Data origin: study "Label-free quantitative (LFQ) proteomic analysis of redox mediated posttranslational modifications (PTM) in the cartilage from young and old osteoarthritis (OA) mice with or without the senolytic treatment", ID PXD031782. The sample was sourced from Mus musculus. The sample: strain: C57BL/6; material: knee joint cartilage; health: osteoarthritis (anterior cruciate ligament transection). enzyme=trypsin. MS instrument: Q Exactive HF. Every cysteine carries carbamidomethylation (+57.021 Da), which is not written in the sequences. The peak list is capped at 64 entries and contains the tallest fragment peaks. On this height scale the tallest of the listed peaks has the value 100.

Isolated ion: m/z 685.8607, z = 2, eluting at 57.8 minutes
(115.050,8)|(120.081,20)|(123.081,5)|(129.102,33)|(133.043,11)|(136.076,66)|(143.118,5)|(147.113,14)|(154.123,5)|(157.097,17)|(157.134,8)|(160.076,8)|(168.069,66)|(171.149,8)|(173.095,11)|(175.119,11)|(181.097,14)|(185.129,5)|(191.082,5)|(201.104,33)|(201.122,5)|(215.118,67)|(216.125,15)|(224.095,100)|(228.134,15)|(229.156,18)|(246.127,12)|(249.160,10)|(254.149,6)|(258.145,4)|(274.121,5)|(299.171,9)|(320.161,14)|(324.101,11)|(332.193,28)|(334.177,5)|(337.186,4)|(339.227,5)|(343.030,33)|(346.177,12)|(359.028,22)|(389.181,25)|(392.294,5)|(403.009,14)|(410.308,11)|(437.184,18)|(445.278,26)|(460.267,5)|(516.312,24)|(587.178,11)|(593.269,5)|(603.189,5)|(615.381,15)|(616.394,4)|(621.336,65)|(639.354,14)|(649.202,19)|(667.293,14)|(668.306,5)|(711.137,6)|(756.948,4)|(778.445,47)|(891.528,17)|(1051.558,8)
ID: (+43.01)-LYCIYVAIGQK
Probability correct: 85%
Other candidates: nothing close
Mods: carbamylation on the N-terminus
Molecular formula: C63H99N15O17S
Monoisotopic mass: 1369.7064 Da
Intensity explained: 32%
Bonds covered: 9 of 10
Source protein: ATP synthase F(1) complex subunit alpha, mitochondrial (Atp5f1a, Q03265)
Taxon: Mus musculus
Measured neutral mass: 1369.707 Da
Residues the ladder does not order: G9-Q10
Annotated peaks: 136.08 [imm(Y)], 778.45 [y7+], 129.10 [a1+], 332.19 [y3+], 445.28 [y4+], 516.31 [y5+], 437.18 [int(YCI)], 891.53 [y8+], 157.10 [b1+], 615.38 [y6+], 147.11 [y1+], 320.16 [b2+], 133.04 [imm(C(cam))], 299.17 [int(IGQ)], 1051.56 [y9+], 334.18 [int(YVA)], 593.27 [b4+], 258.15 [y2-NH3+]